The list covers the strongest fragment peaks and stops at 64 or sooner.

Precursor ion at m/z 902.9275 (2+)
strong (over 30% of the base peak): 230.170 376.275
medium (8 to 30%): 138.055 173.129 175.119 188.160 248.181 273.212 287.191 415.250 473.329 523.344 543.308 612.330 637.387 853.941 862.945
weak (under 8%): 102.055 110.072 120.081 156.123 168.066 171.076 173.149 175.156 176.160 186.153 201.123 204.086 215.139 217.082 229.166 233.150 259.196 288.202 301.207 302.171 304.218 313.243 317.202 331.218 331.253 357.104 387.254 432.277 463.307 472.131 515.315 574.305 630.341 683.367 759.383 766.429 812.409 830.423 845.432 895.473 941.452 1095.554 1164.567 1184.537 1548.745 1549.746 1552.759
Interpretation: (tmt)-GQQS(ph)AEEENFK(tmt) [almost certain, 99%]
Mods: a TMT 6/10/11-plex tag on the N-terminus, phosphorylation on S4 and a TMT 6/10/11-plex tag on K11
Calculated mass: 1803.8446 Da
Mass error: -2.3 ppm
Intensity explained: 53%
From protein: Mortality factor 4-like protein 2 (MORF4L2, Q15014)
Protein positions: 12-22
Protein's organism: Homo sapiens
Observed mass: 1803.840 Da
Order not shown by the fragments: A5-E6
Matched peaks:
* 376.275 = y1 +K(tmt)
* 523.344 = y2 +F
* 637.387 = y3 +N
* 766.429 = y4 +E
* 895.473 = y5 +E
* 1095.554 = y7 +AE
* 287.191 = b1 +(tmt)-G
* 415.250 = b2 +Q
* 543.308 = b3 +Q
* 1164.567 = y8-H3PO4
* 612.330 = b4-H3PO4
* 683.367 = b5-H3PO4
* 812.409 = b6-H3PO4
* 941.452 = b7-H3PO4
* 1184.537 = b9-H3PO4
* 259.196 = a1
* 387.254 = a2
* 515.315 = a3
* 853.941 = precursor-H3PO4(2+)
* 102.055 = E immonium
* 120.081 = F immonium
* 230.170 = tag ion

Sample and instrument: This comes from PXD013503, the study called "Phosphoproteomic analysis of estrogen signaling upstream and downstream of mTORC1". The sample was obtained from Homo sapiens. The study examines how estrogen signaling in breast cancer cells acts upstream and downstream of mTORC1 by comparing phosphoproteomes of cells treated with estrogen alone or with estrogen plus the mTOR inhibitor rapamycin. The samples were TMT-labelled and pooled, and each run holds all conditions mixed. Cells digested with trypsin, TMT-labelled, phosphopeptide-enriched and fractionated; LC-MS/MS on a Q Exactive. Sample details: strain: MCF-7; material: cells; mixed conditions: estrogen; estrogen plus rapamycin. Spectrometer: Q Exactive.